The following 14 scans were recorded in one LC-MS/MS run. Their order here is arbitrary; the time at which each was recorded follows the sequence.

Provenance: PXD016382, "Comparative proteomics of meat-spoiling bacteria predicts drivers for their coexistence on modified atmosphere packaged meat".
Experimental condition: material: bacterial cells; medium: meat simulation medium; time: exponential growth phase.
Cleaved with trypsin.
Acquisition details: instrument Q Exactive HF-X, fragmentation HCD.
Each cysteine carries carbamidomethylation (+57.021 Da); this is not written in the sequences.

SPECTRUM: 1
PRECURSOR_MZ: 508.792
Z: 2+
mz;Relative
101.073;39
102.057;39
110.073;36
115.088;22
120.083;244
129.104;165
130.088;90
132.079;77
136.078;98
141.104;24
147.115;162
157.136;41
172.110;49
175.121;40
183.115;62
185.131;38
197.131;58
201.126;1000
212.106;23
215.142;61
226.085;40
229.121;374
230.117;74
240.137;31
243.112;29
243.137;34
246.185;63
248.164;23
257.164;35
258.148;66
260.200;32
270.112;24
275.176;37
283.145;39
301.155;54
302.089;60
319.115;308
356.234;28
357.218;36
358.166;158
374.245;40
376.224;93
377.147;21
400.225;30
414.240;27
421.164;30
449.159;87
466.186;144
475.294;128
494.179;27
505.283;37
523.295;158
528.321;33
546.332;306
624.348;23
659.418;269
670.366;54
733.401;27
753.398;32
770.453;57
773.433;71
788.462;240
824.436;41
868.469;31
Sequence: DLEIATQVK
Confidence: 99%
Peak assignments: immonium Q = 101.073, immonium E = 102.057, y1-H2O = 129.104, y1-NH3 = 130.088, y1 = 147.115, int. IA-CO = 157.136, int. IA = 185.131, a2 = 201.126, int. TQ-H2O = 212.106, int. LE-CO = 215.142, b2 = 229.121, int. TQ = 230.117, int. LE = 243.137, y2 = 246.185, int. ATQ-H2O = 283.145, int. ATQ = 301.155, y3-H2O = 356.234, y3-NH3 = 357.218, b3 = 358.166, y3 = 374.245, int. ATQV = 400.225, int. IATQ = 414.240, y4 = 475.294, y5-H2O = 528.321, y5 = 546.332, y6 = 659.418, y7-H2O = 770.453, y7 = 788.462
tR = 40.8 min

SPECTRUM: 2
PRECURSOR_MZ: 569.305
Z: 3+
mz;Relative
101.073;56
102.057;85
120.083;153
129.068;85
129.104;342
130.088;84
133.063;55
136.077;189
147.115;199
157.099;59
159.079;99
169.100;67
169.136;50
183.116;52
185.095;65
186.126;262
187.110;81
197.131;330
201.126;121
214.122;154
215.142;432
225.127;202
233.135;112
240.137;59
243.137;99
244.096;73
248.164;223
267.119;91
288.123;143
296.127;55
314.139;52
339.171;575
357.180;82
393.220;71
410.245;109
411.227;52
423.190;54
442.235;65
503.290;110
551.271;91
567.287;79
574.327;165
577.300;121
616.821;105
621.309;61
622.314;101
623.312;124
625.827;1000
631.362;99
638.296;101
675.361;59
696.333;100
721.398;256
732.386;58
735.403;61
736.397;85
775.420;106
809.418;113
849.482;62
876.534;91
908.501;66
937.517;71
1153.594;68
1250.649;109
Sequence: EINVPSEKLESTMTK
Confidence: 99%
Peak assignments: a1 = 102.057, y1-H2O = 129.104, y1-NH3 = 130.088, y1 = 147.115, int. PS-CO = 157.099, int. VP-CO = 169.136, int. PS = 185.095, int. NV-CO = 186.126, int. VP = 197.131, int. NV = 214.122, a2 = 215.142, b2-H2O = 225.127, b2 = 243.137, y2 = 248.164, int. PSE-H2O = 296.127, int. PSE = 314.139, b3-H2O = 339.171, b3 = 357.180, int. PSEK = 442.235, y5 = 567.287, y10++ = 577.300, y11-H2O++ = 616.821, b6-NH3 = 623.312, y11++ = 625.827, y12++ = 675.361, y6 = 696.333, y13++ = 732.386, y7 = 809.418, y8 = 937.517, y10 = 1153.594, y11 = 1250.649
tR = 40.4 min

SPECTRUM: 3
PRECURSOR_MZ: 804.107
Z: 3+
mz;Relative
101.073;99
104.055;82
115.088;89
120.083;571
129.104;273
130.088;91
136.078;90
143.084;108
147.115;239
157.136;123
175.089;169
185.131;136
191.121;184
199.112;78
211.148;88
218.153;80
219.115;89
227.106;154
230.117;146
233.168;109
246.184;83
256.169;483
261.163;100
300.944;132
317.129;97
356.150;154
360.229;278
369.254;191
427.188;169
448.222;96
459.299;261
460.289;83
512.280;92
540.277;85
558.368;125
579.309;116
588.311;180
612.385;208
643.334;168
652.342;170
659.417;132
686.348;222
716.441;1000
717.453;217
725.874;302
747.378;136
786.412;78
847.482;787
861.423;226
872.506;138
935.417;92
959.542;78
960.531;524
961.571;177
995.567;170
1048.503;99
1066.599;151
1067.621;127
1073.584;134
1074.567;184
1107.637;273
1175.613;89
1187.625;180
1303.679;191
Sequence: AAILKDPYSDTQFLMGTVVNVK
Confidence: 99%
Peak assignments: immonium Q = 101.073, immonium M = 104.055, a2 = 115.088, immonium F = 120.083, y1-H2O = 129.104, y1-NH3 = 130.088, immonium Y = 136.078, b2 = 143.084, y1 = 147.115, int. AI-CO = 157.136, int. AI = 185.131, int. TQ = 230.117, int. FL-CO = 233.168, y2 = 246.184, b3 = 256.169, int. FL = 261.163, y3 = 360.229, b4 = 369.254, y4 = 459.299, y5 = 558.368, b11-H2O++ = 579.309, b11++ = 588.311, b6 = 612.385, b12-H2O++ = 643.334, b12++ = 652.342, y6 = 659.417, y7 = 716.441, b13++ = 725.874, y8 = 847.482, b8 = 872.506, b9 = 959.542, b10 = 1074.567, y10 = 1107.637, b11 = 1175.613, b12 = 1303.679
tR = 57.8 min

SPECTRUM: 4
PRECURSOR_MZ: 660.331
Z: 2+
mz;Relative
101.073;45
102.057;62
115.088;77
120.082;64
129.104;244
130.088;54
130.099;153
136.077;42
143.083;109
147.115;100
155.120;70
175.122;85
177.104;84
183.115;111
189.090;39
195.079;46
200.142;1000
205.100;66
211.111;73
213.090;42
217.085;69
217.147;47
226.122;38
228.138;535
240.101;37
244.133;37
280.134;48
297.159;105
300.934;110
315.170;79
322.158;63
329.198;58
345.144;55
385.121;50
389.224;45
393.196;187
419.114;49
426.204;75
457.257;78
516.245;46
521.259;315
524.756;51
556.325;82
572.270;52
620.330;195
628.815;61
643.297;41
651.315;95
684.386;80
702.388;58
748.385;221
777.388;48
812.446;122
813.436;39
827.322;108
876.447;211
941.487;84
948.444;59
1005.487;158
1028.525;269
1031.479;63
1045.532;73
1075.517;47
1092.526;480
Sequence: NLSEQQVQAM(+15.99)R
Confidence: 99%
Peak assignments: immonium Q = 101.073, immonium E = 102.057, y1 = 175.122, int. SE-CO = 189.090, a2 = 200.142, b2-NH3 = 211.111, int. SE = 217.085, b2 = 228.138, b3-H2O = 297.159, b3 = 315.170, y2 = 322.158, y3-CH4SO = 329.198, int. SEQ = 345.144, y3 = 393.196, b4-H2O = 426.204, y4-CH4SO = 457.257, y4 = 521.259, y5-CH4SO = 556.325, b5 = 572.270, y5 = 620.330, p-H2O++ = 651.315, y6-CH4SO = 684.386, y6 = 748.385, y7-CH4SO = 812.446, y7 = 876.447, y8-CH4SO = 941.487, y8 = 1005.487, y9-CH4SO = 1028.525, y9 = 1092.526
tR = 28.8 min

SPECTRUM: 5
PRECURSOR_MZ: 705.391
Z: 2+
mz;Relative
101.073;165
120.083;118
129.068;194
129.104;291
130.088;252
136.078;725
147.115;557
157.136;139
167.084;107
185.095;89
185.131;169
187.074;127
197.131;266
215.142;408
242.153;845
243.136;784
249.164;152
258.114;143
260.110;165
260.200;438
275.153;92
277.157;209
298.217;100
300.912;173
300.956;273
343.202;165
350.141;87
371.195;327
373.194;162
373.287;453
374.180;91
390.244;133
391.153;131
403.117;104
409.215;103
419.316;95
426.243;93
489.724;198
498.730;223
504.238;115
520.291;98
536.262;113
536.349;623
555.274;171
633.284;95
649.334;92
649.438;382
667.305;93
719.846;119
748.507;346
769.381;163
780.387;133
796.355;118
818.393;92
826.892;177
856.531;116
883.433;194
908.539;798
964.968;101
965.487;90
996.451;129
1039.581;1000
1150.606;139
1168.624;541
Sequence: GALEMCVLYLLK
Confidence: 99%
Peak assignments: a2 = 101.073, b2 = 129.068, y1-H2O = 129.104, y1-NH3 = 130.088, immonium Y = 136.078, y1 = 147.115, int. AL-CO = 157.136, int. AL = 185.131, int. LE-CO = 215.142, b3 = 242.153, int. LE = 243.136, int. LY-CO = 249.164, int. CV = 260.110, y2 = 260.200, int. LY = 277.157, a4 = 343.202, b4 = 371.195, int. CVL = 373.194, y3 = 373.287, int. LEM = 374.180, int. LYL = 390.244, int. MCV = 391.153, int. MCVL = 504.238, y8++ = 520.291, int. CVLY = 536.262, y4 = 536.349, y5 = 649.438, y6 = 748.507, y7 = 908.539, y8 = 1039.581, y9-H2O = 1150.606, y9 = 1168.624
tR = 64.7 min

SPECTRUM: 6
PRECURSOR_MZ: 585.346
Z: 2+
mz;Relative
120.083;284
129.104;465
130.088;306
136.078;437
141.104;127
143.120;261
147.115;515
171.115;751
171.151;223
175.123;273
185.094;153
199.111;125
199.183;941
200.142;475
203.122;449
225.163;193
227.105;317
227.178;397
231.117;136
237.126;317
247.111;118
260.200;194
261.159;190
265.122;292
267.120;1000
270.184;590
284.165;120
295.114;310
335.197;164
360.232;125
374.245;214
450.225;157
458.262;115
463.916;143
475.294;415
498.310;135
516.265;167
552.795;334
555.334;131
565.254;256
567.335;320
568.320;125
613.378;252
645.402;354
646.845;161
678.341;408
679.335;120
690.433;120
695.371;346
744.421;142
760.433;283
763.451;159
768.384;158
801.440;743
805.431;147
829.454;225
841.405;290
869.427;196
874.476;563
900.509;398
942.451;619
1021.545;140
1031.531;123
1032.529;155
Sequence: VAVVGMGPVVNK
Confidence: 99%
Peak assignments: y1-H2O = 129.104, y1-NH3 = 130.088, a2 = 143.120, y1 = 147.115, b2 = 171.115, y2 = 261.159, b3 = 270.184, y3 = 360.232, y6 = 613.378, y7 = 744.421, y8 = 801.440, y9 = 900.509
tR = 41.8 min

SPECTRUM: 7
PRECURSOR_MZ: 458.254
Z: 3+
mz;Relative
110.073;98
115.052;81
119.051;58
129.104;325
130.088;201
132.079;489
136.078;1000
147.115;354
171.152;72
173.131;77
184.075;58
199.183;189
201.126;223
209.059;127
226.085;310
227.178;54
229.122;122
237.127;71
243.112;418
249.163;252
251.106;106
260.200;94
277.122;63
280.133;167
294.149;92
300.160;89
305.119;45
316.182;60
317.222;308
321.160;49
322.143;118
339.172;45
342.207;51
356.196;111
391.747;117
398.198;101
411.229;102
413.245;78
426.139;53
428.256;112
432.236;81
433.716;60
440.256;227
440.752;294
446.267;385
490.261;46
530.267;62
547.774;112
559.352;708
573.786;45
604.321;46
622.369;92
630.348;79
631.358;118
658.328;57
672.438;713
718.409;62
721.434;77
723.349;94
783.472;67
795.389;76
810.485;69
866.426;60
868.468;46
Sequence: IIDYM(+15.99)VAEFKK
Confidence: 90%
Peak assignments: y1-H2O = 129.104, y1-NH3 = 130.088, immonium Y = 136.078, y1 = 147.115, a2 = 199.183, b2 = 227.178, b3 = 342.207, y9++ = 573.786, y5 = 622.369, y6 = 721.434, y7 = 868.468
Probable co-eluting peptide: YLDLAHQYGYK (3+, m/z 457.57): y4 = 530.267, y5 = 658.328, y6 = 795.389, y7 = 866.426
tR = 40.8 min

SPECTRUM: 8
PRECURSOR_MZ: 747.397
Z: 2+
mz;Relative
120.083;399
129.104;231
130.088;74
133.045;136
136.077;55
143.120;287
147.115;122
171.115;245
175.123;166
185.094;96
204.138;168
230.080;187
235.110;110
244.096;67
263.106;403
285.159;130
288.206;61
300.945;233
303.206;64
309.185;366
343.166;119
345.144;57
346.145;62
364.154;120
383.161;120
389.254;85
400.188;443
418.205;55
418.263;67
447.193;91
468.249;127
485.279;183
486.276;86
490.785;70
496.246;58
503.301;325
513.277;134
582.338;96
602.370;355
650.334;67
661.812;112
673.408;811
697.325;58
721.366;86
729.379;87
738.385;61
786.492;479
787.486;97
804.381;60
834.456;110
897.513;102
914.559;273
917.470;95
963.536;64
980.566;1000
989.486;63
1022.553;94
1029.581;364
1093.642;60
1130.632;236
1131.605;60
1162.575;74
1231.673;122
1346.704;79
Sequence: FDTTDQLAVNTIR
Confidence: 99%
Peak assignments: immonium F = 120.083, int. AV-CO = 143.120, int. AV = 171.115, y1 = 175.123, a2 = 235.110, int. DQ = 244.096, b2 = 263.106, int. AVN = 285.159, y2 = 288.206, int. TDQ = 345.144, b3-H2O = 346.145, b3 = 364.154, y3 = 389.254, b4-H2O = 447.193, y4-NH3 = 486.276, y4 = 503.301, y5 = 602.370, y6 = 673.408, p-H2O++ = 738.385, y7 = 786.492, y8 = 914.559, y9 = 1029.581, y10 = 1130.632, y11 = 1231.673, y12 = 1346.704
tR = 45.9 min

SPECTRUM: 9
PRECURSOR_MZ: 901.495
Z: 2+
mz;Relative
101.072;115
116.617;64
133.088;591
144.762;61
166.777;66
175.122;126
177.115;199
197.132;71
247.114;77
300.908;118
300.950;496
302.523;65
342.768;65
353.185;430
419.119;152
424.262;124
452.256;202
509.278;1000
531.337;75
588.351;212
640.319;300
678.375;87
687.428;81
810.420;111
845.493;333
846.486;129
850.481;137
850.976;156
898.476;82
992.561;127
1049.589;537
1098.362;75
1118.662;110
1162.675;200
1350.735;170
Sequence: (-17.03)-QIQVGMLGFGTVGSGVIR
Confidence: 99%
Peak assignments: immonium Q = 101.072, y1 = 175.122, a2 = 197.132, b3 = 353.185, a4 = 424.262, b4 = 452.256, b5 = 509.278, y5 = 531.337, y6 = 588.351, b6 = 640.319, y7 = 687.428, b8 = 810.420, y9 = 845.493, y10 = 992.561, y11 = 1049.589, y12 = 1162.675, y14 = 1350.735
tR = 67.2 min

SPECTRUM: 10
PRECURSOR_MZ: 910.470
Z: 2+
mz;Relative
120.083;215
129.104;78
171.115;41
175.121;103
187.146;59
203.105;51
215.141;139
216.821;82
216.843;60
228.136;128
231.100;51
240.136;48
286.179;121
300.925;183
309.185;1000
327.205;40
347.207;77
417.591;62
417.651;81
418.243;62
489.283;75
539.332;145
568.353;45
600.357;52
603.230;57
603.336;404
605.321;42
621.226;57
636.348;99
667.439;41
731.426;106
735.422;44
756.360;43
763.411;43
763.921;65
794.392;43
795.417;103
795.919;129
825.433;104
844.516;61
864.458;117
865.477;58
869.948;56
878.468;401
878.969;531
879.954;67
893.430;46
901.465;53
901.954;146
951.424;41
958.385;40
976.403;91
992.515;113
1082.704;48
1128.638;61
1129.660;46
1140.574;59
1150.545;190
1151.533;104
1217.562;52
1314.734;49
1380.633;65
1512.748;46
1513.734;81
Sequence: TEGSMDAGNLLKPM(+15.99)LAR
Confidence: 99%
Peak assignments: y1 = 175.121, a2 = 203.105, b2 = 231.100, y5-CH4SO = 539.332, y11-CH4SO++ = 568.353, y11++ = 600.357, y5 = 603.336, b6 = 621.226, y6 = 731.426, y15++ = 795.417, y15++ M+1 = 795.919, y7 = 844.516, p-CH4SO++ = 878.468, p-CH4SO++ M+1 = 878.969, p-H2O++ = 901.465, p-NH3++ = 901.954, b10 = 976.403, y12 = 1314.734
tR = 44.2 min

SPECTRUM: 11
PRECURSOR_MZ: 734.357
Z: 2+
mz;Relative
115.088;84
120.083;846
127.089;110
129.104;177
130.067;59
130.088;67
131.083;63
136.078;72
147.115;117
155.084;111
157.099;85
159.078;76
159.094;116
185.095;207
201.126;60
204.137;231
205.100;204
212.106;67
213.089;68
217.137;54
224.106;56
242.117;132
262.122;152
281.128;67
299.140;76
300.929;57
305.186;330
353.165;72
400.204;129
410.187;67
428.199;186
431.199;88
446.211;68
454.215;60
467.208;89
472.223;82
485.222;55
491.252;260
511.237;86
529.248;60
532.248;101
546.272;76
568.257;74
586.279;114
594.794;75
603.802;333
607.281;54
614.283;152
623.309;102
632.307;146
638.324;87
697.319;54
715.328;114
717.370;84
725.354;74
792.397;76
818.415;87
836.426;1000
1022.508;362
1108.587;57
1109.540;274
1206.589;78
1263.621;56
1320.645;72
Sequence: FGGPSWTPFGETGK
Confidence: 99%
Peak assignments: immonium F = 120.083, int. GP-CO = 127.089, y1-H2O = 129.104, y1-NH3 = 130.088, int. TG-CO = 131.083, y1 = 147.115, int. GP = 155.084, int. PS-CO = 157.099, int. TG = 159.078, immonium W = 159.094, int. PS = 185.095, y2 = 204.137, b2 = 205.100, int. GGP = 212.106, int. GPS-H2O = 224.106, int. GPS = 242.117, b3 = 262.122, int. GGPS = 299.140, y3 = 305.186, b5-H2O = 428.199, int. PFGE = 431.199, b5 = 446.211, int. PSWT = 472.223, y5 = 491.252, int. PFGET = 532.248, y10-H2O++ = 546.272, y11-H2O++ = 594.794, y11++ = 603.802, b6-H2O = 614.283, y12-H2O++ = 623.309, y12++ = 632.307, y6 = 638.324, b7-H2O = 715.328, y7-H2O = 717.370, p-H2O++ = 725.354, y8-H2O = 818.415, y8 = 836.426, y9 = 1022.508, y10 = 1109.540, y11 = 1206.589, y12 = 1263.621, y13 = 1320.645
tR = 52.3 min

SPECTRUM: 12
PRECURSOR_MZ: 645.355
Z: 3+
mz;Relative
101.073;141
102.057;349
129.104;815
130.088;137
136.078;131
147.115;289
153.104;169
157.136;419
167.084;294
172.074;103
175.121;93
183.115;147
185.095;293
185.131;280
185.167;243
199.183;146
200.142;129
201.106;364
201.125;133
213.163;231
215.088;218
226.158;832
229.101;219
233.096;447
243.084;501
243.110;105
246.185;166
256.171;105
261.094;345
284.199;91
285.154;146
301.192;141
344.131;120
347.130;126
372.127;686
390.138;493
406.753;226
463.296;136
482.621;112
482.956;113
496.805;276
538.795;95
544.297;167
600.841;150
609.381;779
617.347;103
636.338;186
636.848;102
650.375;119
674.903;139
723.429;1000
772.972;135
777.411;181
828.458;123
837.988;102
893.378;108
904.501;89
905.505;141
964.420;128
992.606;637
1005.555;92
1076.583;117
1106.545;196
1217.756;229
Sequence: EMEVPMPKPTAHQVIVK
Confidence: 99%
Peak assignments: immonium Q = 101.073, a1 = 102.057, y1-H2O = 129.104, y1-NH3 = 130.088, y1 = 147.115, int. VI-CO = 185.167, int. VI = 213.163, int. PK = 226.158, a2 = 233.096, b2-H2O = 243.084, y2 = 246.185, b2 = 261.094, b3-H2O = 372.127, b3 = 390.138, y9++ = 496.805, y11++ = 609.381, y12++ = 674.903, y13++ = 723.429, y9 = 992.606, y11 = 1217.756
tR = 40.7 min

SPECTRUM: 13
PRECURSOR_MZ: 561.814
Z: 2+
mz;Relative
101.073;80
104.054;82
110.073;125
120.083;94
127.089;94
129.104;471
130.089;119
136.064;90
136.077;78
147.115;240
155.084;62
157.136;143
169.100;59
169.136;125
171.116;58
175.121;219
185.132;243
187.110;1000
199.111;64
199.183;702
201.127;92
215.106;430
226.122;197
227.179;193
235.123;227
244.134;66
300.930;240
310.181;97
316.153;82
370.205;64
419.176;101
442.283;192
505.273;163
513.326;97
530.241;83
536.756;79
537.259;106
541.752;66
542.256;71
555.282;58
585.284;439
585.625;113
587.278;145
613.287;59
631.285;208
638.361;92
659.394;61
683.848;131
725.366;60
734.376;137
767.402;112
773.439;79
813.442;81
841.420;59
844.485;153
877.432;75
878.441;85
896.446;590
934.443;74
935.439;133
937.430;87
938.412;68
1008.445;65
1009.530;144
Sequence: IIEEAKEYK
Confidence: 99%
Peak assignments: y1-H2O = 129.104, y1-NH3 = 130.089, immonium Y = 136.077, y1 = 147.115, a2 = 199.183, b2 = 227.179, y2 = 310.181, y8++ = 505.273, y5 = 638.361, y6 = 767.402, b7 = 813.442, y7-H2O = 878.441, y7 = 896.446, y8 = 1009.530
tR = 28.2 min

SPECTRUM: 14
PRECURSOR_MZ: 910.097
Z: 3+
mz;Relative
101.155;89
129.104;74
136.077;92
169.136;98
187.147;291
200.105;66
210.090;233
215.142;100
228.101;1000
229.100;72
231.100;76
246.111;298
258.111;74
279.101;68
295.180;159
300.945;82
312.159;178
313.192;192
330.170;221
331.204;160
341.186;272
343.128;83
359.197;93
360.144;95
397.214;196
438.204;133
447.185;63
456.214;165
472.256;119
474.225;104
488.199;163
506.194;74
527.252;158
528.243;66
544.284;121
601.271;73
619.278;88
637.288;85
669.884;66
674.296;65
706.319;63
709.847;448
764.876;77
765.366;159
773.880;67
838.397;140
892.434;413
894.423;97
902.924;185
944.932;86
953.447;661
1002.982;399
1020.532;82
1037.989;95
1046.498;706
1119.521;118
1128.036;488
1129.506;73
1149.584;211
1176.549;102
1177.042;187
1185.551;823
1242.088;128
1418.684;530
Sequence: GSTIDYSVTEEQPGDEKPNHFSYK
Confidence: 99%
Peak assignments: y1-H2O = 129.104, immonium Y = 136.077, int. TI-CO = 187.147, int. TI = 215.142, b3-H2O = 228.101, int. TE = 231.100, b3 = 246.111, int. EQ = 258.111, int. DY = 279.101, int. TID-H2O = 312.159, int. TID = 330.170, a4 = 331.204, b4-H2O = 341.186, b4 = 359.197, int. TEE = 360.144, y3 = 397.214, b5-H2O = 456.214, b5 = 474.225, y4-NH3 = 527.252, y4 = 544.284, b6-H2O = 619.278, b6 = 637.288, b7-H2O = 706.319, y12++ = 709.847, y13-H2O++ = 764.876, y13-NH3++ = 765.366, y13++ = 773.880, y14++ = 838.397, y7 = 892.434, y15++ = 902.924, y16-NH3++ = 944.932, y16++ = 953.447, y17++ = 1002.982, y8 = 1020.532, y18-NH3++ = 1037.989, y18++ = 1046.498, y19-NH3++ = 1119.521, y19++ = 1128.036, y9 = 1149.584, y20-H2O++ = 1176.549, y20-NH3++ = 1177.042, y20++ = 1185.551, y21++ = 1242.088, y12 = 1418.684
tR = 38.4 min